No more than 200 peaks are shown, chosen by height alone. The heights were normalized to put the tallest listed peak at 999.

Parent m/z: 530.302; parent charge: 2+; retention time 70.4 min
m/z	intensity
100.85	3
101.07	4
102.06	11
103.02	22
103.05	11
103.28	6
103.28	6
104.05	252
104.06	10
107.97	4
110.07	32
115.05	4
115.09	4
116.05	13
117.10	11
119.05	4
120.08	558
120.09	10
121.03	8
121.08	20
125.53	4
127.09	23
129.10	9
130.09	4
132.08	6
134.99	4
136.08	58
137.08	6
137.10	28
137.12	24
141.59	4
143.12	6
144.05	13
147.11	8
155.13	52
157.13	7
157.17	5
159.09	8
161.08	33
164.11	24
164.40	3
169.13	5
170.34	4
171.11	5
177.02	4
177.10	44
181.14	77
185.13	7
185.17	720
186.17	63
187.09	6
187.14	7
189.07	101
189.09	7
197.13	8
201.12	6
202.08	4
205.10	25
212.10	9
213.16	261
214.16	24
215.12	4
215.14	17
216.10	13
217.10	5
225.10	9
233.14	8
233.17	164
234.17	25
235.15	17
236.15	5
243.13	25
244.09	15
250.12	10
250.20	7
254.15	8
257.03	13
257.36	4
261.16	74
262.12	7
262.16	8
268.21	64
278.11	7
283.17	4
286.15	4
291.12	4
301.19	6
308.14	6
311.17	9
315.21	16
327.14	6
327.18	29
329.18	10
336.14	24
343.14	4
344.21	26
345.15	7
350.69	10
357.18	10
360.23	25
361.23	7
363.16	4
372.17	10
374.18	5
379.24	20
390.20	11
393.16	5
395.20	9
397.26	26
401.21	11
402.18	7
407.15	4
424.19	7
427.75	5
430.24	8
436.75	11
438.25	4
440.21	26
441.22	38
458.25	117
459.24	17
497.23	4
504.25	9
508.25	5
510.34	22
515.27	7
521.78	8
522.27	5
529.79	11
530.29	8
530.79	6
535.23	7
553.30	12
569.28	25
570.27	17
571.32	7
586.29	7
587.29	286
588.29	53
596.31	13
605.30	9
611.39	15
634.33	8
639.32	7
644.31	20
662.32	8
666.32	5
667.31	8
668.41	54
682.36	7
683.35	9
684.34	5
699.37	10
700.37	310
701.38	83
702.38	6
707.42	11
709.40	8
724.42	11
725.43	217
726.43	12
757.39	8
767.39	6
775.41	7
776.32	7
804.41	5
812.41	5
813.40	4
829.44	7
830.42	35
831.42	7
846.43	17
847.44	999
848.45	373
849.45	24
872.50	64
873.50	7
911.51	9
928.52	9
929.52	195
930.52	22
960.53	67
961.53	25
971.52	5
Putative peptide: VIFLENYR(+6.02), probability 99%
Elemental formula: C44[13C]6H76N12O13 | Theoretical neutral mass: 1058.5856 Da | Intensity explained: 68% | Backbone bonds with an ion: 7 of 7 | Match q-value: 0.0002 | Neutral mass: 1058.589 Da
Interpreted peaks:
181.14 y1
344.21 y2
458.25 y3
587.29 y4
700.37 y5
350.69 y5²⁺
847.44 y6
960.53 y7
213.16 b2
360.23 b3
164.11 y1-NH3
327.18 y2-NH3
441.22 y3-NH3
569.28 y4-H2O
682.36 y5-H2O
683.35 y5-NH3
829.44 y6-H2O
830.42 y6-NH3
699.37 b6-NH3
185.17 a2
215.14 LE-CO internal
216.10 EN-CO internal
233.17 IF-CO internal
243.13 LE internal
244.09 EN internal
250.12 NY-CO internal
261.16 IF internal
278.11 NY internal
357.18 LEN internal
390.20 FLE internal
407.15 ENY internal
504.25 FLEN internal
102.06 imm(E)
120.08 imm(F)
136.08 imm(Y)
121.08 imm(F) 13C
137.08 imm(Y) 13C
186.17 a2 13C
214.16 b2 13C
234.17 IF-CO internal 13C
262.16 IF internal 13C
361.23 b3 13C
588.29 y4 13C
701.38 y5 13C
702.38 y5 13C2
831.42 y6-NH3 13C
848.45 y6 13C
849.45 y6 13C2
961.53 y7 13C

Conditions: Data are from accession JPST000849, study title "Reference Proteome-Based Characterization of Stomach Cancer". Sample source (organism): Homo sapiens. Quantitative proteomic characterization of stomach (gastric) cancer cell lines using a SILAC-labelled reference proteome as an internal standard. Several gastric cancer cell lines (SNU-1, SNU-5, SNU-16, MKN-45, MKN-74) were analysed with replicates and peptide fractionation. Recorded for this sample: strain: SNU-16; material: cells; health: stomach cancer; fraction: fraction 6. The protease used was trypsin. Setup: Q Exactive, HCD.